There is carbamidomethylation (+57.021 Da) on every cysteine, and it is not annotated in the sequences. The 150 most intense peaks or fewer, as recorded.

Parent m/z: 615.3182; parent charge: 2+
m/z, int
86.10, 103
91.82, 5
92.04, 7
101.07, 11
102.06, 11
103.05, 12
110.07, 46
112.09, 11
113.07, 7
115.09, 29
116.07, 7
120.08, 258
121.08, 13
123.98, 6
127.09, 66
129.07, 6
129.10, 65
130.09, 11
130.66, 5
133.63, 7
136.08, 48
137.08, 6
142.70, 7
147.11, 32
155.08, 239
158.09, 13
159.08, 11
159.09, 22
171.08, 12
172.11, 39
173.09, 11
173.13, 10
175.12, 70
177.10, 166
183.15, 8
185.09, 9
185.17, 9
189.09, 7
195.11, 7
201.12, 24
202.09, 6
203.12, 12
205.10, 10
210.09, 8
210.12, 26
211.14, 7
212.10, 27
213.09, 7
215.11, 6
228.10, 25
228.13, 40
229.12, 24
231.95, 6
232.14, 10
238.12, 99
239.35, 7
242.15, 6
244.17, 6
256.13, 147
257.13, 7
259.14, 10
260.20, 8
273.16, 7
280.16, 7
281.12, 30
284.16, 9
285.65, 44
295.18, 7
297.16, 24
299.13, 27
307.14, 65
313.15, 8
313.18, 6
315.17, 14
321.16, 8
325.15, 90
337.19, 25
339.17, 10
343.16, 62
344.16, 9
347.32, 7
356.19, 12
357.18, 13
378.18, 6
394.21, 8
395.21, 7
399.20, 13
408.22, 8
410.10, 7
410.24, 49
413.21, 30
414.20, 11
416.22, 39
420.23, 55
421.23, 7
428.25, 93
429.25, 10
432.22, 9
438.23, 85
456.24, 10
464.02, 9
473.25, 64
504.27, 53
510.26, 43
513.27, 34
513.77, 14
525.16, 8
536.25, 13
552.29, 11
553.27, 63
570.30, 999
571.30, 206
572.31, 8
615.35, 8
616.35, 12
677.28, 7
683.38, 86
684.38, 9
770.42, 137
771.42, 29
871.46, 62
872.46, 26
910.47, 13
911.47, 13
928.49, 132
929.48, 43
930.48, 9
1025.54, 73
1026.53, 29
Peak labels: {"86.10": "imm L/I", "112.09": "imm R-NH3", "120.08": "imm F", "121.08": "imm F M+1", "127.09": "int. PG-CO", "155.08": "int. PG", "158.09": "y1-NH3", "159.08": "int. GT", "171.08": "int. TS-H2O", "173.13": "int. SL-CO", "175.12": "y1", "177.10": "a2", "183.15": "int. LP-CO", "185.09": "int. PS", "189.09": "int. TS", "201.12": "int. SL", "205.10": "b2", "211.14": "int. LP", "215.11": "y2-NH3", "232.14": "y2", "238.12": "int. PGT-H2O", "256.13": "int. PGT", "257.13": "int. PGT M+1", "285.65": "y6^2+", "299.13": "int. GPSG", "339.17": "int. PGPS", "343.16": "int. PGTS", "344.16": "int. PGTS M+1", "399.20": "y4-NH3", "416.22": "y4", "456.24": "y10-NH3^2+", "473.25": "y5", "504.27": "y11-H2O^2+", "513.27": "y11^2+", "513.77": "y11^2+ M+1", "552.29": "y6-H2O", "553.27": "y6-NH3", "570.30": "y6", "571.30": "y6 M+1", "572.31": "y6 M+2", "683.38": "y7", "684.38": "y7 M+1", "770.42": "y8", "771.42": "y8 M+1", "871.46": "y9", "910.47": "y10-H2O", "911.47": "b10", "928.49": "y10", "929.48": "y10 M+1", "1025.54": "y11", "1026.53": "y11 M+1"}
Interpretation: GFPGTSLPGPSGR (secure)
Modifications: none
Formula: C54H84N16O17
Error: +1.5 ppm
Explained intensity: 71%
Protein match: Collagen alpha-1(IV) chain (COL4A1, P02462)
Residues: 397-409
Protein's organism: Homo sapiens
Neutral mass: 1228.622 Da

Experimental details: The sample under study is from Homo sapiens. Extracellular vesicles isolated from the culture of Merkel cell carcinoma cell lines; proteins digested and analysed by LC-MS/MS on a Q Exactive. Recorded for this sample: health: Merkel cell carcinoma; material: extracellular vesicles (exosomes) from cell culture; strain: MCC13. The protease used was trypsin. The data were collected using HCD fragmentation.